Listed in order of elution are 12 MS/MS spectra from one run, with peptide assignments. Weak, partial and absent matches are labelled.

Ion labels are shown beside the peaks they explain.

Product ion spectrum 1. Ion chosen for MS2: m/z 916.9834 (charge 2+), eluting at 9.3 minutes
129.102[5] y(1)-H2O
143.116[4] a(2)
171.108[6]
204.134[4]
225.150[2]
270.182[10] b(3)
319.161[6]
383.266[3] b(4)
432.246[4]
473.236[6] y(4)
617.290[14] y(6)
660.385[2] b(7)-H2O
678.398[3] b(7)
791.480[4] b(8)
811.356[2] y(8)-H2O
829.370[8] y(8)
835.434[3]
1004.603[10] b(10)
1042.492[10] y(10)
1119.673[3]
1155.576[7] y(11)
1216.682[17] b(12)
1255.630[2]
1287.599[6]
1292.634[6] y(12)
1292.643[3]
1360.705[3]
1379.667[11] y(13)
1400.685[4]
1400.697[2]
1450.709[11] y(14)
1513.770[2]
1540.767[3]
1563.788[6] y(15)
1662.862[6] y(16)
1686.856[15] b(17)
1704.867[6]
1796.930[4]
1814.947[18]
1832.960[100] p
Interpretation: AVVLASHLGRPN(deam)GSPNDK
Probability: 0.99
Precursor mass error: -1.0 ppm
Matched intensity: 76%
Cleavages seen: 11 of 17
Observed mass: 1831.952 Da

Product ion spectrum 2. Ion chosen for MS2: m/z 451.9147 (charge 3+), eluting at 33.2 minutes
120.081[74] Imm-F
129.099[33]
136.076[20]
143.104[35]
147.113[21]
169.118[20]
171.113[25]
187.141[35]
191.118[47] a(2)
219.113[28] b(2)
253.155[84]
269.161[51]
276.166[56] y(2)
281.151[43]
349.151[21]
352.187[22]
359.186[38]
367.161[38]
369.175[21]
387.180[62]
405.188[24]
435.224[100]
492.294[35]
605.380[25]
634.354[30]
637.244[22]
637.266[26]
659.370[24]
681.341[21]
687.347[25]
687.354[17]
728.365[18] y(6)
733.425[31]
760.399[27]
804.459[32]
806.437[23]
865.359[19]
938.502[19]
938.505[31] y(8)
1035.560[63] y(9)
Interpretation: AFVPPLHISDTR selected as M+1
Probability: 0.60
Observed mass: 1352.722 Da (M+1 peak)

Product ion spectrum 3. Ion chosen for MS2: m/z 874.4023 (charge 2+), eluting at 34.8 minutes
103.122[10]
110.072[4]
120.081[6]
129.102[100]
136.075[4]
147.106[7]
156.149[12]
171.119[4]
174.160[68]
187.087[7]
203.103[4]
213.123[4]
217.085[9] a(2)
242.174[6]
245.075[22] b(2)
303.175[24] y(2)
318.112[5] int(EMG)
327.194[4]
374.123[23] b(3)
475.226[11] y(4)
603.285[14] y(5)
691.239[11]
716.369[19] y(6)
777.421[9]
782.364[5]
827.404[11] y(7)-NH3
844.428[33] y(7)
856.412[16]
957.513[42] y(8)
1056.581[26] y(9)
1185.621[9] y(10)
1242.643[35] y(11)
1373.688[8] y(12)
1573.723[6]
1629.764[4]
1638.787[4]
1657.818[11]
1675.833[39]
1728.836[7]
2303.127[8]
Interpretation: DEEMGEVIQLQGDQR selected as M+1
Probability: 0.99
Matched intensity: 45%
Cleavages seen: 11 of 14
Observed mass: 1746.790 Da (M+1 peak)

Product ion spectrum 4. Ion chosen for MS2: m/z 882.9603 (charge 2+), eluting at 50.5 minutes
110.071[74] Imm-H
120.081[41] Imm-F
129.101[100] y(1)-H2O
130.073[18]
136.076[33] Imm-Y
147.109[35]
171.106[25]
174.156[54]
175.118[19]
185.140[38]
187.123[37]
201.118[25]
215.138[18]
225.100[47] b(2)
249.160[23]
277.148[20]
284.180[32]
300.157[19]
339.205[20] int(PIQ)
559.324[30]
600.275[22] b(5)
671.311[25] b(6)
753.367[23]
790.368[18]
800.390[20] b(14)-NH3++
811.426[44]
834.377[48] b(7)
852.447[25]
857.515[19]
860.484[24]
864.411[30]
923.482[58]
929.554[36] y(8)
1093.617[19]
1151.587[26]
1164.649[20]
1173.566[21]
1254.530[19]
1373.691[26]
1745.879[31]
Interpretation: HSEFVAYPIQLMVTK selected as M+2
Probability: 0.40
Next best: HSEFVAYPIQ(deam)LMVTK selected as M+1, 0.15
The extra dalton could be deamidation or an isotope peak.
Observed mass: 1763.906 Da (M+2 peak)

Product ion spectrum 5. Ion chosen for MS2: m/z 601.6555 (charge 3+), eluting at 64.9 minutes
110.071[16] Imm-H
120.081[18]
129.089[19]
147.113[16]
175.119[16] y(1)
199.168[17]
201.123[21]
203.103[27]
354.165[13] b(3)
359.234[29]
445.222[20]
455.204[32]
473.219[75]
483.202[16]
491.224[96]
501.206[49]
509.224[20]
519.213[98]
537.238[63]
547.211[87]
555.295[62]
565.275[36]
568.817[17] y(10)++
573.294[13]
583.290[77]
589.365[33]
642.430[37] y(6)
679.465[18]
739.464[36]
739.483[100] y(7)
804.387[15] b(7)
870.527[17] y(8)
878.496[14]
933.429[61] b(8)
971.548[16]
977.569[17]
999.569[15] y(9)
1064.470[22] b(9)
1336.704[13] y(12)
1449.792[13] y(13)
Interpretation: EIE(-h2o)LAEHEMPGLIAIR
Probability: 0.40
Next best: E(-h2o)IELAEHEMPGLIAIR, 0.40; EIELAE(-h2o)HEMPGLIAIR, 0.05
Too few site-determining ions to place the modification firmly.
Observed mass: 1801.945 Da

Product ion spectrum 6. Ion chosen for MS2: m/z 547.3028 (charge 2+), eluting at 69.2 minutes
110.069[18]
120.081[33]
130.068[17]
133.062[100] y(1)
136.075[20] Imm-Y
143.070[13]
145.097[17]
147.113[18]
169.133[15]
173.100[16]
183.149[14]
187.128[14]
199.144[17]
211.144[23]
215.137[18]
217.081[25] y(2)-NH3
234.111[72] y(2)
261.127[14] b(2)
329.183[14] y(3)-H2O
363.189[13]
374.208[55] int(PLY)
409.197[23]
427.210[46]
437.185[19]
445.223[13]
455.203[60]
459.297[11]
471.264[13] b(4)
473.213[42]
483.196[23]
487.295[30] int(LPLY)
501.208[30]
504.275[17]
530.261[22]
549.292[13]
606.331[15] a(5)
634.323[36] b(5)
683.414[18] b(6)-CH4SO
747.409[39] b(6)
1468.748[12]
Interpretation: M(ox)LPLYLLTN
Probability: 0.99
Precursor mass error: +1.9 ppm
Matched intensity: 44%
Cleavages seen: 6 of 8
Observed mass: 1092.591 Da
Specificity: one end was not made by the enzyme

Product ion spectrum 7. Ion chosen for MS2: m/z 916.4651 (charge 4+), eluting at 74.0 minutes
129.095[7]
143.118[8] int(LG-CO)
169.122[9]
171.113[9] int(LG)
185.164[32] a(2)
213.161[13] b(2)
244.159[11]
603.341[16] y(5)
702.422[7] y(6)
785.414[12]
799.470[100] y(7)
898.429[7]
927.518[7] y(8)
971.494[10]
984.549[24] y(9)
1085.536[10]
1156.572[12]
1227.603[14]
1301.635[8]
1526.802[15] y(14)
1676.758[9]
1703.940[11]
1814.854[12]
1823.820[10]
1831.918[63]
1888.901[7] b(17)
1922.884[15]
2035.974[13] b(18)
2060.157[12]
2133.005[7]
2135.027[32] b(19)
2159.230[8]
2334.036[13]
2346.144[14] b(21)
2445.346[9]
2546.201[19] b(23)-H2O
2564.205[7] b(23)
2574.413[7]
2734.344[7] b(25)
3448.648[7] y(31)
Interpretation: VINSGAEWLHIDIMDGHFVPNMSLGQPVVESLR selected as M+2
Probability: 0.90
Matched intensity: 55%
Cleavages seen: 11 of 32
Observed mass: 3661.831 Da (M+2 peak)

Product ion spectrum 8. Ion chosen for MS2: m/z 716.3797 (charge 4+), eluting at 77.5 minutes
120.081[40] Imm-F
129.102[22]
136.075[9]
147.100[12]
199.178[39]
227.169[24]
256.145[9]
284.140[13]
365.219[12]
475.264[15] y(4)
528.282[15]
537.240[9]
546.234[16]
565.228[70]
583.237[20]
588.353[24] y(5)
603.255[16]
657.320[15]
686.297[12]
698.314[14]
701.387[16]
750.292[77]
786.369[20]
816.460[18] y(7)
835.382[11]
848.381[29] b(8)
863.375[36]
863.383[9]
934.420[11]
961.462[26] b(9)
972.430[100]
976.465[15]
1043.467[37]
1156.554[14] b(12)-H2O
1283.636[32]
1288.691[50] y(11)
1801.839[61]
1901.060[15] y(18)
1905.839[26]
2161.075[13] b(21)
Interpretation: DKADVDGFLVGGASLKPEFVDIINSRV selected as M+1
Probability: 0.90
Matched intensity: 24%
Cleavages seen: 7 of 26
Observed mass: 2861.490 Da (M+1 peak)

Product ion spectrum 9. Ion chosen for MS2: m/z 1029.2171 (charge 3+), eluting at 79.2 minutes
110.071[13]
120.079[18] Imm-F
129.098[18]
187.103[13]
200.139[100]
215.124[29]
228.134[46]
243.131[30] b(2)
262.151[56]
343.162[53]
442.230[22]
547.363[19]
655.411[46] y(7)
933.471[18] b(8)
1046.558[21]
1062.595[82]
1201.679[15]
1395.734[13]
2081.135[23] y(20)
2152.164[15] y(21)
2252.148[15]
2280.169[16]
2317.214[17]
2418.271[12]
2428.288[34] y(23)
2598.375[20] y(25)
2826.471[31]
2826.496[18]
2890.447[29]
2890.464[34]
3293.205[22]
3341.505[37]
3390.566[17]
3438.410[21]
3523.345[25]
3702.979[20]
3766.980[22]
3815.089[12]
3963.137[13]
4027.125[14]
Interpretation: ELLMGIFEAGFEKPSPIQEEAIPVAIAGK selected as M+1
Probability: 0.60
Observed mass: 3084.629 Da (M+1 peak)

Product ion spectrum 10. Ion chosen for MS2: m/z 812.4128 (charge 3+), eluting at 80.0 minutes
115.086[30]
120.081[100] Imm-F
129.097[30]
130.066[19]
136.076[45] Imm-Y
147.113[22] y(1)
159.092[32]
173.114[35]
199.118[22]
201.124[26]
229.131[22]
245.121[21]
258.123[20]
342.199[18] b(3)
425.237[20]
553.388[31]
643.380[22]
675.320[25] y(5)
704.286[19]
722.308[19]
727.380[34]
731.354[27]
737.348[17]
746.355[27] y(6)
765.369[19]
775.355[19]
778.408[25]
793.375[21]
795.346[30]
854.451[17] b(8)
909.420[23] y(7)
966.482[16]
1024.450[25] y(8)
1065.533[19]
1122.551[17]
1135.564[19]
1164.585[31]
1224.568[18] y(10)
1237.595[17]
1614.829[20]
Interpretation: IEVVAINDPFITVDYAAYM(ox)FK
Probability: 0.90
Precursor mass error: +1.5 ppm
Matched intensity: 31%
Cleavages seen: 8 of 20
Observed mass: 2434.217 Da
Specificity: one end was not made by the enzyme

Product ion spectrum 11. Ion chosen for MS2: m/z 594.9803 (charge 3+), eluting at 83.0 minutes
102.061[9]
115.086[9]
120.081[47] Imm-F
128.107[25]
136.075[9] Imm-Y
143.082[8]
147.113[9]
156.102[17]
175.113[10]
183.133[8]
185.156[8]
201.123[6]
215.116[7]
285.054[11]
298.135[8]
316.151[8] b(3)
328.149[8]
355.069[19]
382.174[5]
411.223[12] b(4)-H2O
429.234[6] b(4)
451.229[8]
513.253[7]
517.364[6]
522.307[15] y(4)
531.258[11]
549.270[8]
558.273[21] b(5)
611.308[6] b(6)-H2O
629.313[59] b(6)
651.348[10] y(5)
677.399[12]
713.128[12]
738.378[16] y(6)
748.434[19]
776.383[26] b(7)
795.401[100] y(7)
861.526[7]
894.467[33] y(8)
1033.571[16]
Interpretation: (+26)-TSTIEAFLVGSEALYR
Probability: 0.90
Precursor mass error: -0.5 ppm
Matched intensity: 57%
Cleavages seen: 10 of 15
Observed mass: 1781.919 Da

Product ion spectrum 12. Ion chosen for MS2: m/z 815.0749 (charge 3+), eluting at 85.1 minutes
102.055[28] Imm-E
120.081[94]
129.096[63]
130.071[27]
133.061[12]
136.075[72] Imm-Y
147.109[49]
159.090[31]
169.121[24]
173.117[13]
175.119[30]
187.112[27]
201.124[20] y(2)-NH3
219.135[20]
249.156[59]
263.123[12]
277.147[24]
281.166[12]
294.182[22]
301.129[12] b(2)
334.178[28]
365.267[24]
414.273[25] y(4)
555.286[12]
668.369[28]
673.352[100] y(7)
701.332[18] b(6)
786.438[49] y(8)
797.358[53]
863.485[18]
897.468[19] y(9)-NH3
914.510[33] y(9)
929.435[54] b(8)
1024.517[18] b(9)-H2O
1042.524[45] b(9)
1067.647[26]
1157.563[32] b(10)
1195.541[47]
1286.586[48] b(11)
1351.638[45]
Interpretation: YHSEIADLLDELEQLGDSPVAK selected as M+1
Probability: 0.90
Matched intensity: 42%
Cleavages seen: 10 of 21
Observed mass: 2442.203 Da (M+1 peak)

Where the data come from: Proteolysis: trypsin.